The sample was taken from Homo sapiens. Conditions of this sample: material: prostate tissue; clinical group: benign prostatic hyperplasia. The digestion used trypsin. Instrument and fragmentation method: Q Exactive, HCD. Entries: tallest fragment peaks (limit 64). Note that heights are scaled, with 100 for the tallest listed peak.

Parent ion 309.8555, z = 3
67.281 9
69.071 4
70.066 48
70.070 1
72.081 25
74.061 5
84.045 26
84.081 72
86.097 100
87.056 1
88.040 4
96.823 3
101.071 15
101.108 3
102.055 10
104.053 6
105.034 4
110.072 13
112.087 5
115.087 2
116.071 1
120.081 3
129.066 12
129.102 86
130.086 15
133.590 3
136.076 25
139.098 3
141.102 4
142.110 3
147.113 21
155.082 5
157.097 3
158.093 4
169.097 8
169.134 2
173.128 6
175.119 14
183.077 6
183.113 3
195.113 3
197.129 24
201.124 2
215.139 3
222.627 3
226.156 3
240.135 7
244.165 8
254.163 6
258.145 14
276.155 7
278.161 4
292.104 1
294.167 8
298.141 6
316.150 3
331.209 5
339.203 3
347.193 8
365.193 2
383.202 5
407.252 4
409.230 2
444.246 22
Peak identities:
  86.097 Imm-L/I
  129.102 y1-18
  84.081 Imm-K-17
  70.066 Imm-P
  84.045 Imm-E-18
  444.246 y4
  147.113 y1
  130.086 y1-17
  258.145 y2-18
  102.055 a1
  347.193 y3
  276.155 y2
  298.141 PAE internal
  74.061 y1^2
  278.161 y5-17^2
  222.627 y4^2
  101.108 Imm-K
  215.139 a2
Potential peptides:
  EIIKPAEK (fairly high)
Monoisotopic mass: 926.5437 Da
Mass error: +1.1 ppm
Explained intensity: 62%
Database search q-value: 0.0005
Organism: Homo sapiens
Measured neutral mass: 926.545 Da